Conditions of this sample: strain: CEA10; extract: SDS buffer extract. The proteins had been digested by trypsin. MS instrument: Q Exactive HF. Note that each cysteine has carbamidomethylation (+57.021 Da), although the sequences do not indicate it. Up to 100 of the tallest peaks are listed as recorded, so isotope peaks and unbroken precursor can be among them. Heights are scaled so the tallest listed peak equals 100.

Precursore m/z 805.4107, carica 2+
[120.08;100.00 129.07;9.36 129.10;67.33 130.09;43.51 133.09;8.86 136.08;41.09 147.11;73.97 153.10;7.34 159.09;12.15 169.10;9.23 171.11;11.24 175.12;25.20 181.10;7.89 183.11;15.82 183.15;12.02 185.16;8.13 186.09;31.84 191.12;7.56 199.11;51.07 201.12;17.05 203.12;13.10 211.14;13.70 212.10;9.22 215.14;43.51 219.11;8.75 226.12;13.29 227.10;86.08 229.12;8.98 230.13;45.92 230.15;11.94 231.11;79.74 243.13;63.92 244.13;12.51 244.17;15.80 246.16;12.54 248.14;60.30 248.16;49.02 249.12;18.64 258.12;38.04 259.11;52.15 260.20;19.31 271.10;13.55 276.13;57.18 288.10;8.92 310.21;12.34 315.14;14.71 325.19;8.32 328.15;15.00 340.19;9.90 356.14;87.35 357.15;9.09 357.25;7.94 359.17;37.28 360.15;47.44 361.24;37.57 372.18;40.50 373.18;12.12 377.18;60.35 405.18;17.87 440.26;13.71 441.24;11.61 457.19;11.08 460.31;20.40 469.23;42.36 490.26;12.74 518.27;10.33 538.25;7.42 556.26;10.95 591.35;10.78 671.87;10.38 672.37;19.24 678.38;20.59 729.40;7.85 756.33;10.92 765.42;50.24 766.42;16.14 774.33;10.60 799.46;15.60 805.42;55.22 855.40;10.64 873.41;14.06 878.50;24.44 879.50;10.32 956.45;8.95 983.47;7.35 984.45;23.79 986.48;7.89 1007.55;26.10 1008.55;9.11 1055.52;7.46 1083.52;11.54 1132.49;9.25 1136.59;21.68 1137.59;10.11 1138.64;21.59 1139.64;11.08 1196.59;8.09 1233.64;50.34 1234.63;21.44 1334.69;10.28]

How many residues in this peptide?
Number of residues: 14.

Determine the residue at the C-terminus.
The residue is lysine (K).

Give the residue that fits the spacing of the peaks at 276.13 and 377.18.
Peak-to-peak difference 101.05; matches threonine (T), residue mass 101.05.

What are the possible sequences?
QFTPEEISSMVLTK
Match confidence: 0.99
Could also be: none found

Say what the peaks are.
147.11 -> y1; 248.16 -> y2; 361.24 -> y3; 460.31 -> y4; 591.35 -> y5; 678.38 -> y6; 765.42 -> y7; 878.50 -> y8; 1007.55 -> y9; 1136.59 -> y10; 1233.64 -> y11; 1334.69 -> y12; 276.13 -> b2; 377.18 -> b3; 129.10 -> y1-H2O; 130.09 -> y1-NH3; 230.15 -> y2-H2O; 258.12 -> b2-H2O; 259.11 -> b2-NH3; 359.17 -> b3-H2O; 360.15 -> b3-NH3; 1132.49 -> b10-H2O; 248.14 -> a2; 328.15 -> int(TPE); 356.14 -> int(PEE); 372.18 -> int(EEI); 405.18 -> int(SSMV); 457.19 -> int(TPEE); 469.23 -> int(PEEI); 556.26 -> int(PEEIS); 120.08 -> F immonium; 357.15 -> int(PEE) 13C; 373.18 -> int(EEI) 13C; 766.42 -> y7 13C; 879.50 -> y8 13C; 1008.55 -> y9 13C; 1137.59 -> y10 13C; 1234.63 -> y11 13C

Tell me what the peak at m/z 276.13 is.
m/z 276.13 corresponds to b2, i.e. the first 2 residues (QF), charge 1+.